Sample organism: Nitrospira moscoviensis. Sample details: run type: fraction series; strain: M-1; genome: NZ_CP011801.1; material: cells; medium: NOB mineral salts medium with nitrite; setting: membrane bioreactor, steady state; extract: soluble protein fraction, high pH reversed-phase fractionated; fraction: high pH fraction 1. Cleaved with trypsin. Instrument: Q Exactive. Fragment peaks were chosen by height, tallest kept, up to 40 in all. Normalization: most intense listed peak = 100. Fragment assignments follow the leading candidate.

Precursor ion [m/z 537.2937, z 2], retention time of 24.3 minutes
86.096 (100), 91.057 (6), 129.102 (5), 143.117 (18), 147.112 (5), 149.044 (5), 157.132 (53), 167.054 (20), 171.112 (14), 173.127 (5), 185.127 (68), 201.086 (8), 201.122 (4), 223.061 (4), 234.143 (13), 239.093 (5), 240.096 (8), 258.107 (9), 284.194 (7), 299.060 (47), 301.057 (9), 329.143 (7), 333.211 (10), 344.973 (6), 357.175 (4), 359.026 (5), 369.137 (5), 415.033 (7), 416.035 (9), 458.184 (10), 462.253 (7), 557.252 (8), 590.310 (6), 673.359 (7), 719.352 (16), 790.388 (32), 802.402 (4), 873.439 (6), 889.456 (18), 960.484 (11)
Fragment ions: y1 147.112 | y2 234.143 | y3 333.211 | y4 462.253 | y5 590.310 | y6 719.352 | y7 790.388 | y8 889.456 | y9 960.484 | b2 185.127 | b3 284.194 | y1-H2O 129.102 | a2 157.132 | int AV-CO 143.117 | int AV 171.112 | int AE 201.086 | int EQ-H2O 240.096 | int EQ 258.107 | int AEQ 329.143 | int QEV 357.175 | int AEQE 458.184 | imm. L/I 86.096
Likeliest peptide: LAVAEQEVSK, probability 99%
Elemental formula: C46H80N12O17; Mass error: -3.3 ppm; Matched intensity: 73%; Organism: Nitrospira moscoviensis; Order not shown by the fragments: none